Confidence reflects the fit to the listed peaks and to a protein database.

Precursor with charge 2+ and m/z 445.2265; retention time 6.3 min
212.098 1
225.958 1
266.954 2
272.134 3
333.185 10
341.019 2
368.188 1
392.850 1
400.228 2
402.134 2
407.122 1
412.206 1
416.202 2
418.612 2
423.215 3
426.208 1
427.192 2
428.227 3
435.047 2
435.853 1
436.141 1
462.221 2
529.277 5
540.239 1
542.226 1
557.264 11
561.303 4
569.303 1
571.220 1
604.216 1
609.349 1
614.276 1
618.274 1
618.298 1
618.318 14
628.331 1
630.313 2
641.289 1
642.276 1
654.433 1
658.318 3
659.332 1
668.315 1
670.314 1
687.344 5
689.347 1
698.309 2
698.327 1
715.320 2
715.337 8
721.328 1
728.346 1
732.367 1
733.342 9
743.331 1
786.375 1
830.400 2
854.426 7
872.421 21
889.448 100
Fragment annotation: {"prec": 889.448, "y6": 618.318, "b5": 557.264, "y3": 333.185, "y7": 733.342, "b7": 715.337, "a7": 687.344, "y5": 561.303, "b2": 272.134, "b6": 658.318, "b4": 428.227, "a4": 400.228, "b7-NH3": 698.309, "b5-NH3": 540.239, "b6-NH3": 641.289}
Candidates:
#1 RDGVETGR [secure, 99%]
Elemental formula: C34H60N14O14
Calculated monoisotopic mass: 888.4413 Da
Mass error: -3.3 ppm

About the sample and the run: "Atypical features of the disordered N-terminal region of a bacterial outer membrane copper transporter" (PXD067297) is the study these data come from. The origin of the sample is Caulobacter vibrioides NA1000. The sample: strain: NA1000; medium: PYE. Enzyme: trypsin. The instrument used was timsTOF Pro.